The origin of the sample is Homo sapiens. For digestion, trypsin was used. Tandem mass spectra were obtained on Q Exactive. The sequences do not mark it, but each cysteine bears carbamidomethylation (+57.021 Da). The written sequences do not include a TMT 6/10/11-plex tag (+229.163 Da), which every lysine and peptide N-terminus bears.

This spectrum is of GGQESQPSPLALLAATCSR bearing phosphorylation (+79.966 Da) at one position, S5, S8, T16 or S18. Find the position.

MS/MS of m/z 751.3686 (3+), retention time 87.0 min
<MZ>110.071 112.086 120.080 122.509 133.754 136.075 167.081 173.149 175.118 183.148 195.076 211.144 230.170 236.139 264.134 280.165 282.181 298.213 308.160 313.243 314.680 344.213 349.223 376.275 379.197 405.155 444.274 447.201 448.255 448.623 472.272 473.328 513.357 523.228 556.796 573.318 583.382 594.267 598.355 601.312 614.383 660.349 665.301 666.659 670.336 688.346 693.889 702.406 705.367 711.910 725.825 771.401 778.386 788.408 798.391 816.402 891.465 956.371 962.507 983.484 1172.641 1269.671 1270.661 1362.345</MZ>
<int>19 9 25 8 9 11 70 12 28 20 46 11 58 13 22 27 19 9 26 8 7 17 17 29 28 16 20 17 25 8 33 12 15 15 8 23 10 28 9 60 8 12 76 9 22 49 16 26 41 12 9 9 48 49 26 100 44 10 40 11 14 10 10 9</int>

Modified at S8: GGQESQPS[Phospho]PLALLAATCSR. Modification at S8 explains b5 at 688.346 and b6 at 816.402; modification at S5 does not. The modification must be on S8, not on T16, to fit y6 at 665.301, y7 at 778.386 and y8 at 891.465. When tested against y6 at 665.301, y7 at 778.386 and y8 at 891.465, the placement at S8 holds and the placement at S18 does not.

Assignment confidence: firm
Fragment annotation: R-NH3 immonium 112.086, y1 175.118, internal-PL-CO 183.148, internal-PL 211.144, cleaved tag 230.170, internal-PLA 282.181, internal-LAL 298.213, b2 344.213, y3-NH3 405.155, a3 444.274, b3 472.272, y4 523.228, a4 573.318, y5 594.267, b4 601.312, a5 660.349, y6 665.301, b5 688.346, y7 778.386, a6 788.408, b6-H2O 798.391, b6 816.402, y8 891.465, y9 962.507, y11 1172.641